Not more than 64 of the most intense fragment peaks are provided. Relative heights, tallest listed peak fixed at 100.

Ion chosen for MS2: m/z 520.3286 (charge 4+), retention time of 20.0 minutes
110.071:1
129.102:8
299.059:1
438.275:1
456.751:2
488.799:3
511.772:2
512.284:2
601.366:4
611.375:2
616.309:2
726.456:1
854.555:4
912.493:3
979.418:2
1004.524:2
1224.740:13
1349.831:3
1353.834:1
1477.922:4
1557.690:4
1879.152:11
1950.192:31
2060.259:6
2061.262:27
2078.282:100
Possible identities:
1. KAGAAKAKKPAGAAKKPKKATG (prob. 0.90)
Modified residues: none
Calculated monoisotopic mass: 2077.2848 Da
Precursor error: +0.2 ppm
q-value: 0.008
From protein: Histone H1.4 (H1-4, P10412)
Organism: Homo sapiens
Fragment matches:
ion	m/z
y6	601.366
b14++	611.375
b8	726.456
b9	854.555
y13	1224.740
b15	1349.831
b16	1477.922
y20	1879.152
y21	1950.192
precursor	2078.282

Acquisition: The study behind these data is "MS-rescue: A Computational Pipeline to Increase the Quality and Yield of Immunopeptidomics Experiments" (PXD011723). Source species: Homo sapiens. Recorded for this sample: strain: Jurkat; material: cells; health: T-cell acute lymphoblastic leukemia; treatment: lysis with Triton X-100; dose: 0.113% (w/v); detergent concentration: high relative to critical micelle concentration; extract: HLA class I immunoprecipitation (W6/32); fraction: pooled even fractions. These are peptides measured without any protease digest. These spectra were measured on Orbitrap Fusion Lumos.